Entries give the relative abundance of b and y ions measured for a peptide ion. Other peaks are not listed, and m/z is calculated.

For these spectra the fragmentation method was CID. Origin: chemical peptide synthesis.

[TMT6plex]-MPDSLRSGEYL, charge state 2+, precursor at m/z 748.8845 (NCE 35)
295.1652	3	y2
361.2107	42	b1
458.2635	1	b2
465.2574	9	b6++
508.7735	3	b7++
520.2563	1	y9++
537.2842	5	b8++
568.2613	1	y5
573.2904	83	b3
601.8055	55	b9++
660.3224	7	b4
683.3372	17	b10++
724.3624	4	y6
773.4065	6	b5
837.4465	2	y7
924.4785	100	y8
929.5076	1	b6
1039.5055	2	y9
1136.5582	100	y10
1202.6036	2	b9

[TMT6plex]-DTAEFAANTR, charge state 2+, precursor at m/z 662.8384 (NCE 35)
276.1666	5	y2
345.1971	51	b1
390.2096	5	y3
446.2448	22	b2
461.2467	11	y4
517.2819	26	b3
532.2838	19	y5
646.3245	100	b4
679.3522	70	y6
793.3929	46	b5
808.3948	23	y7
864.4301	56	b6
879.4319	33	y8
935.4672	55	b7
980.4796	67	y9
1049.5101	28	b8
1150.5577	15	b9

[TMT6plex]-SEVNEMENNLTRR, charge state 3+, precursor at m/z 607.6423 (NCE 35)
175.1190	5	y1
273.1795	2	y4++
317.2022	5	b1
387.2225	60	y6++
432.2677	5	y3
446.2448	27	b2
451.7438	5	y7++
517.2640	98	y8++
545.3518	35	y4
659.3947	40	y5
688.3410	35	y11++
752.8622	10	y12++
773.4377	8	y6
788.3987	98	b5
823.9039	100	b12++
902.4802	8	y7
919.4393	12	b6
1048.4818	27	b7
1162.5248	5	b8

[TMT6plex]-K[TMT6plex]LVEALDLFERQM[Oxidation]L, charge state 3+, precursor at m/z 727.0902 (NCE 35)
294.2177	6	b1++
350.7597	12	b2++
400.2939	23	b3++
464.8152	36	b4++
500.3338	44	b5++
556.8758	35	b6++
563.2970	8	y4
587.4281	3	b1
614.3893	100	b7++
670.9313	45	b8++
690.8450	4	y11++
692.3396	9	y5
700.5121	20	b2
744.4655	9	b9++
799.5806	3	b3
808.9868	26	b10++
839.4080	16	y6
887.0374	15	b11++
928.6232	3	b4
951.0667	15	b12++
952.4921	25	y7
999.6603	3	b5
1024.5844	2	b13++
1067.5190	13	y8
1112.7444	1	b6
1180.6030	4	y9
1227.7712	2	b7
1251.6401	5	y10
1340.8553	1	b8
1380.6827	4	y11

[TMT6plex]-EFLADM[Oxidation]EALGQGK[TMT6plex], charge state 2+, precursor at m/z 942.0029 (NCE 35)
359.2128	9	b1
433.2972	18	y2
506.2812	18	b2
618.3773	45	y4
619.3653	36	b3
690.4024	18	b4
731.4613	18	y5
802.4984	27	y6
805.4293	100	b5
1078.5764	36	y8
1081.5073	9	b7
1152.5444	9	b8
1193.6034	9	y9
1264.6405	18	y10
1265.6285	18	b9

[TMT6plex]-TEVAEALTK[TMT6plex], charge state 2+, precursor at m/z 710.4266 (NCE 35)
331.2179	24	b1
376.2757	62	y1
395.7472	1	y5++
431.2658	2	y6++
460.2605	92	b2
477.3234	96	y2
559.3289	68	b3
590.4075	64	y3
630.3660	49	b4
661.4446	100	y4
759.4086	91	b5
790.4872	50	y5
830.4457	81	b6
861.5243	87	y6
943.5298	75	b7
960.5927	60	y7
1044.5775	27	b8
1089.6353	29	y8